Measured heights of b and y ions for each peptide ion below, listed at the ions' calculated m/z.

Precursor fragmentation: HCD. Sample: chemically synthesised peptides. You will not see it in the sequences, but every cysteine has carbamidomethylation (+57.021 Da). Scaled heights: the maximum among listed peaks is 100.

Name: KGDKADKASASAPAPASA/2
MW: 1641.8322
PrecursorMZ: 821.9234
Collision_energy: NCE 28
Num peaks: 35
177.087 3 y2
186.124 1 b2
248.124 2 y3
301.151 5 b3
345.177 100 y4
416.214 5 y5
429.246 3 b4
500.283 2 b5
513.267 41 y6
565.794 7 b12^2
584.304 7 y7
614.320 7 b13^2
615.310 7 b6
649.839 38 b14^2
671.336 3 y8
698.365 11 b15^2
729.365 1 y16^2
733.884 38 b16^2
742.373 2 y9
743.405 4 b7
757.876 4 y17^2
777.400 28 b17^2
814.442 5 b8
829.405 3 y10
900.442 1 y11
901.474 3 b9
972.511 6 b10
1028.537 3 y12
1059.543 8 b11
1130.580 38 b12
1143.564 1 y13
1214.601 1 y14
1227.633 2 b13
1298.670 49 b14
1342.696 2 y15

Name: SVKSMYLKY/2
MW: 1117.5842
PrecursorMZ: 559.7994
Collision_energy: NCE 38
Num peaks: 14
182.081 99 y1
187.108 24 b2
310.176 100 y2
315.203 8 b3
402.235 25 b4
423.260 20 y3
466.749 10 y7^2
533.275 16 b5
586.324 8 y4
696.339 25 b6
717.364 9 y5
804.396 25 y6
809.423 12 b7
932.491 25 y7

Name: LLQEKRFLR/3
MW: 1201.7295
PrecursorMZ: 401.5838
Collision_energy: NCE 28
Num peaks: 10
175.119 3 y1
227.175 4 b2
296.190 1 y4^2
355.234 1 b3
360.237 10 y5^2
424.759 8 y6^2
435.271 1 y3
488.788 100 y7^2
545.330 76 y8^2
915.541 1 b7

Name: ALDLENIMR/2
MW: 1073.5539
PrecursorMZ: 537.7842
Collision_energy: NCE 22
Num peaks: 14
175.119 16 y1
185.128 41 b2
300.155 34 b3
306.159 8 y2
413.239 9 b4
419.243 5 y3
445.724 10 y7^2
502.266 9 y8^2
533.286 22 y4
542.282 5 b5
662.329 44 y5
769.409 3 b7
775.413 25 y6
890.440 100 y7